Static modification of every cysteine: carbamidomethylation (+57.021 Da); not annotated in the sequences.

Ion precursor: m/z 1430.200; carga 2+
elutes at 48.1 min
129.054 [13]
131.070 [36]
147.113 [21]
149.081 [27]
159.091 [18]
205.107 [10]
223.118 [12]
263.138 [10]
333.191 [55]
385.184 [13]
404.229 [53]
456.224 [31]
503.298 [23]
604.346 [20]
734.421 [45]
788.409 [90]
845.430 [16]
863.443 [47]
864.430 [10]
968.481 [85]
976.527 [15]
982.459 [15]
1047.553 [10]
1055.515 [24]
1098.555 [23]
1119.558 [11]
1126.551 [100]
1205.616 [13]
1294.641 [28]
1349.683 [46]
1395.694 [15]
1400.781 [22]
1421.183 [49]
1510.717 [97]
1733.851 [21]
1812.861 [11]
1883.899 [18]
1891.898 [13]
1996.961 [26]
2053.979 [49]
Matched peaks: 147.113 [y1] | 159.091 [Imm-W] | 263.138 [b2] | 333.191 [y2] | 404.229 [y3] | 503.298 [y4] | 604.346 [y5] | 788.409 [y6-H2O] | 845.430 [y7-H2O] | 863.443 [y7] | 968.481 [b8] | 976.527 [y8] | 1047.553 [y9] | 1055.515 [b9] | 1098.555 [a10] | 1126.551 [b10] | 1294.641 [b12] | 1349.683 [y13] | 1395.694 [b13] | 1421.183 [precursor-H2O^2] | 1510.717 [b14] | 1733.851 [y17] | 1891.898 [y19] | 1996.961 [b20] | 2053.979 [b21]
Best hit: YVLTGRYDSAPATDGSGTALGW(+15.99)TVAWK [probable, 90%]
Molecular formula: C129H191N33O41 | Monoisotopic mass: 2858.3875 Da | Explained intensity: 77% | Residues whose order the peaks leave open: Y1-V2, L3-D8, P11-A12, G15-T18

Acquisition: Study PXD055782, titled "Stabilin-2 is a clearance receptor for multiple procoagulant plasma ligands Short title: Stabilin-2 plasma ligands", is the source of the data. Sample from Homo sapiens. Sample details: material: cultured cells incubated with human plasma; treatment: human plasma and biotin (TurboID proximity labeling); extract: streptavidin pull-down of biotinylated proteins. The proteins were cleaved with trypsin. Fragment spectra were generated by HCD and measured on Q Exactive.